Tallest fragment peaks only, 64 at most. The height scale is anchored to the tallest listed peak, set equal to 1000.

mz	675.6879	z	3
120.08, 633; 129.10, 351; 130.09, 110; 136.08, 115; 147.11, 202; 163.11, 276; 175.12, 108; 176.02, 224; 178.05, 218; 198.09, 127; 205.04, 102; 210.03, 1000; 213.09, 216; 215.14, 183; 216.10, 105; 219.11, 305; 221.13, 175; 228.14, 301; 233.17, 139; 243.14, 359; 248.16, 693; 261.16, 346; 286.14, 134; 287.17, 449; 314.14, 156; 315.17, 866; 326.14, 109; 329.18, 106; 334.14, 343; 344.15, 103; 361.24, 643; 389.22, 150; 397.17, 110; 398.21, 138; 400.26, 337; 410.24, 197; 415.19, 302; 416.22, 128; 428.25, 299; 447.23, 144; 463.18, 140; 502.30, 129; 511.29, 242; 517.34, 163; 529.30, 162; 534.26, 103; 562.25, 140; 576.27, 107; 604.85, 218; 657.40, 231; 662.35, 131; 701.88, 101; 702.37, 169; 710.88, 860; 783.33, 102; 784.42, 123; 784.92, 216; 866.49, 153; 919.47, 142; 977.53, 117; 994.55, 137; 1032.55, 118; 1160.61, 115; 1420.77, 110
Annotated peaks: 120.08 -> imm. F; 129.10 -> y1-18; 130.09 -> y1-17; 147.11 -> y1; 228.14 -> b3; 243.14 -> y4-17(2+); 261.16 -> y2; 314.14 -> int(PDT); 389.22 -> y3; 502.30 -> y4; 604.85 -> y10(2+); 662.35 -> y11(2+); 701.88 -> y12-18(2+); 702.37 -> y12-17(2+); 710.88 -> y12(2+); 784.42 -> y13(2+); 784.92 -> y13(2+) M+1; 866.49 -> y7; 977.53 -> y8-17; 994.55 -> y8; 1420.77 -> y12
Best candidate: GGLETFPDTLQNHLLQNK
P(correct): 0.99
Alternatives: none found
Modifications: none
Chemical formula: C89H141N25O29
Precursor error: +4.5 ppm
Share of listed intensity explained: 33%
Cleavages seen: 11 of 17
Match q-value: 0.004
Measured neutral mass: 2024.042 Da
Order taken from the database: G1-L3, E4-T5, T9-L10, N12-L14

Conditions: Peptides were generated by digestion with trypsin. Instrument: Q Exactive, HCD.